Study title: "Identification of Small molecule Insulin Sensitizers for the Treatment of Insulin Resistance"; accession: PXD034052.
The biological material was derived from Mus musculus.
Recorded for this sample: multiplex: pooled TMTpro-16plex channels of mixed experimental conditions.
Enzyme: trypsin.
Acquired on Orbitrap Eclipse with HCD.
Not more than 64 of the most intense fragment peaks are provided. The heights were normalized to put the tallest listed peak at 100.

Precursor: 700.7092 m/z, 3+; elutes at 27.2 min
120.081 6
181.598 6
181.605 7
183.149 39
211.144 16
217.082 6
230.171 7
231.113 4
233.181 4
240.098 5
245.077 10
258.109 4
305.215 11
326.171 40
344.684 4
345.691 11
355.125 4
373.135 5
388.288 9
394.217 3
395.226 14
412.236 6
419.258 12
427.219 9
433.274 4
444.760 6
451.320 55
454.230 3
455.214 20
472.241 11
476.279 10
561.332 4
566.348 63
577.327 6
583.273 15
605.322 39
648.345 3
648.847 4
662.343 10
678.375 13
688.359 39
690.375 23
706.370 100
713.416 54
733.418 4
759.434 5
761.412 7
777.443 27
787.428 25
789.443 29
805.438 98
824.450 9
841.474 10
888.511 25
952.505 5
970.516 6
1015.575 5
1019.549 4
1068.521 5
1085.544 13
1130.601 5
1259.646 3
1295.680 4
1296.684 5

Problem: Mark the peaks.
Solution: {"y1": 451.320, "y2": 566.348, "y3": 713.416, "y4": 841.474, "y5": 970.516, "y6": 1085.544, "y8": 1295.680, "y8++": 648.345, "b1": 419.258, "b2": 476.279, "b3": 605.322, "b4": 706.370, "b5": 805.438, "b7": 1015.575, "b8": 1130.601, "b9": 1259.646, "y4-NH3": 824.450, "y4-H2O++": 412.236, "y5-H2O": 952.505, "y6-NH3": 1068.521, "b4-H2O": 688.359, "b5-H2O": 787.428, "a3": 577.327, "a4": 678.375, "a5": 777.443, "int PI-CO": 183.149, "int PI": 211.144, "int DE-CO": 217.082, "int EQ-H2O": 240.098, "int DE": 245.077, "int EQ": 258.109, "int PID": 326.171, "int DEQ-H2O": 355.125, "int DEQ": 373.135, "int ETVP": 427.219, "int PIDE": 455.214, "int PIDEQ": 583.273, "imm(F)": 120.081, "tag ion": 305.215, "y8++ iso1": 648.847, "y8 iso1": 1296.684}

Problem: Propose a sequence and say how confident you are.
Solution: [+304.2071]-NGETVPIDEQFDK[+304.2071]
Probability correct: 99%

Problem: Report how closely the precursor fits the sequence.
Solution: That is an error of +1.2 ppm, since the calculated m/z is 700.7083.

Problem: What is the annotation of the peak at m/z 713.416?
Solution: At m/z 713.416: y3, corresponding to the last 3 residues (FDK), charge 1+.

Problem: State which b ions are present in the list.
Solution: b1, b2, b3, b4, b5, b7, b8 and b9.